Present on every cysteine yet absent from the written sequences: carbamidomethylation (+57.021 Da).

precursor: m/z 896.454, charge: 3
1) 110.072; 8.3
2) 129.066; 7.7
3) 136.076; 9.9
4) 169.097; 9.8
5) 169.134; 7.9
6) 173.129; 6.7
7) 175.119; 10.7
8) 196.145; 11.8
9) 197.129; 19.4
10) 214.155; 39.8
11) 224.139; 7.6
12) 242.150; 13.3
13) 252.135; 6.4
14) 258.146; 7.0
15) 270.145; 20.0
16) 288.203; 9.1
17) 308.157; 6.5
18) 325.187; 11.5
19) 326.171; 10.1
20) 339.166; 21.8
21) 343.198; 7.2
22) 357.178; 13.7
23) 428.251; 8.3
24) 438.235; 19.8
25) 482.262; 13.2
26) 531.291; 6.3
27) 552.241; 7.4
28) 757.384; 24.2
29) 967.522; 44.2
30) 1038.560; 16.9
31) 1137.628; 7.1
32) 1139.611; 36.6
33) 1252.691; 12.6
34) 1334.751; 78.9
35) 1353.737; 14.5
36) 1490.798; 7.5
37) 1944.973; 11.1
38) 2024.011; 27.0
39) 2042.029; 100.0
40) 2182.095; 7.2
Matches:
#1 QITVGM[+15.9949]PPNNEHTITAPLPENELR, probability 0.99
Calculated monoisotopic mass: 2686.3385 Da | Bonds covered: 14 of 23 | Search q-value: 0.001
Identified fragments: imm. H 110.072 | int(AP) 169.097 | y1 175.119 | a2 214.155 | b2-H2O 224.139 | b2 242.150 | int(TAP-H2O) 252.135 | int(TVG) 258.146 | int(TAP) 270.145 | y2 288.203 | b3-H2O 325.187 | b3-NH3 326.171 | int(NEL-H2O) 339.166 | b3 343.198 | int(NEL) 357.178 | b5-NH3 482.262 | y4 531.291 | int(PPNNE) 552.241 | y6 757.384 | y8 967.522 | y9 1038.560 | y10 1139.611 | y11 1252.691 | y12 1353.737 | y13 1490.798 | y17 1944.973 | y18-H2O 2024.011 | y18 2042.029 | y20-CH4SO 2182.095

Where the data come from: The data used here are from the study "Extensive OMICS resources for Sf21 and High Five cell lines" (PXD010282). Organisms in this study: Spodoptera frugiperda and Trichoplusia ni. Sample details: strain: Sf21; material: cells; extract: tryptic peptides, high pH reversed-phase prefractionated; method: MaxQuant Andromeda peak list, HCD FTMS. The protease used was trypsin. Multiply charged fragments may be listed at their singly charged m/z, since the data were charge-deconvoluted.